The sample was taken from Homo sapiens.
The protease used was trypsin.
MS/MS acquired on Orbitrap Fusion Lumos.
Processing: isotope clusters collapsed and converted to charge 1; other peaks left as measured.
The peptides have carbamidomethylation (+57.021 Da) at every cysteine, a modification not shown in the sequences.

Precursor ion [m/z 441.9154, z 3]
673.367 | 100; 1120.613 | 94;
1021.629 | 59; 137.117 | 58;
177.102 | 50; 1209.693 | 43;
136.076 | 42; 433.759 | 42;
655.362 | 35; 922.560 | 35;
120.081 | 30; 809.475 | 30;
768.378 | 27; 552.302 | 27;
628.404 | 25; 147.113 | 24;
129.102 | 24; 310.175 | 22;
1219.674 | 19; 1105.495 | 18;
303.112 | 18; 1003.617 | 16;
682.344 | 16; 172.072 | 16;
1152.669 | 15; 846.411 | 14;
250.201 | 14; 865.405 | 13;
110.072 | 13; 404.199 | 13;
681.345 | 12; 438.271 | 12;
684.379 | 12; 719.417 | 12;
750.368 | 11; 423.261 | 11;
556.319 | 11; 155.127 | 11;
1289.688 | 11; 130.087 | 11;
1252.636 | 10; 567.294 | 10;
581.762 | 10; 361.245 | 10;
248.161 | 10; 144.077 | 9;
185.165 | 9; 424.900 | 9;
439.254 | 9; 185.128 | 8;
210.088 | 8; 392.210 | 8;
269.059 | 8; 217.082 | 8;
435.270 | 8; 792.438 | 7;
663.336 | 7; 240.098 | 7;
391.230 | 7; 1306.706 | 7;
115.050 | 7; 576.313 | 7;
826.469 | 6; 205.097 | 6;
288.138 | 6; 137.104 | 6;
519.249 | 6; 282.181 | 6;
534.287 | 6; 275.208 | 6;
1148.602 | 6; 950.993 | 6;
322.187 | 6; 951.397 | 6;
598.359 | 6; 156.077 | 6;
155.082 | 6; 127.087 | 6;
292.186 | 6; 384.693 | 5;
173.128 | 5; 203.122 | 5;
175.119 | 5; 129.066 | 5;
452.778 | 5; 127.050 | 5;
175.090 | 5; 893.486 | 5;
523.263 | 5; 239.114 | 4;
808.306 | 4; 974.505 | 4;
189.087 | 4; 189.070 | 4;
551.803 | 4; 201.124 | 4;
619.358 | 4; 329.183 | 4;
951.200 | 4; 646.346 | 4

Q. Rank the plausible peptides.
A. NGMVLK[+8.0142]PHFHK[+8.0142] (high)

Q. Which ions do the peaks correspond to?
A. H immonium at 110.072; F immonium at 120.081; y1-H2O at 137.117; a2 at 144.077; y1 at 155.127; b2 at 172.072; internal-GMV at 288.138; y2 at 292.186; b3 at 303.112; y3 at 439.254; internal-PHFH at 519.249; y4 at 576.313; y5 at 673.367; y6 at 809.475; y7 at 922.560; y8 at 1021.629; y9 at 1152.669; y10 at 1209.693